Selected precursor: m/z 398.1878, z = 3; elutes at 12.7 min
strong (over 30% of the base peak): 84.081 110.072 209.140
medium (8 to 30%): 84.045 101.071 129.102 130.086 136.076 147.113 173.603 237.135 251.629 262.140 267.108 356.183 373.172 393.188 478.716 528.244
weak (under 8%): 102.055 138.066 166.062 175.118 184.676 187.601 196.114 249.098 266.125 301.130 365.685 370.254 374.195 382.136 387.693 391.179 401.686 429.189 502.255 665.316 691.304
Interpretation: HVHQYHEDK [0.99]
Matched intensity: 86%
Order taken from the database: H1-V2
Fragment matches:
  84.05 E-H2O immonium
  84.08 K-NH3 immonium
  101.07 Q immonium
  102.06 E immonium
  110.07 H immonium
  129.10 y1-H2O
  130.09 y1-NH3
  136.08 Y immonium
  147.11 y1
  187.60 b3^2
  209.14 a2
  237.14 b2
  249.10 HE-H2O internal
  251.63 b4^2
  262.14 y2
  266.13 HQ internal
  267.11 HE internal
  301.13 YH internal
  356.18 b3-H2O
  373.17 y3-H2O
  374.20 b3
  382.14 HED internal
  391.18 y3
  429.19 HQY internal
  478.72 y7^2
  502.26 b4
  528.24 y4
  665.32 b5
  691.30 y5

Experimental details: Organism(s): Homo sapiens. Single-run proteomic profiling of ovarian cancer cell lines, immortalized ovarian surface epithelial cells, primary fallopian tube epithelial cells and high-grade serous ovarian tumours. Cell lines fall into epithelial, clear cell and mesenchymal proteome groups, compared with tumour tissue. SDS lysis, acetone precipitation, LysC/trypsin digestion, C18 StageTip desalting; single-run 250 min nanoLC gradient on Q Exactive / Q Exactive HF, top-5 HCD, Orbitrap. Proteolysis was carried out with trypsin. Dissociation method: HCD.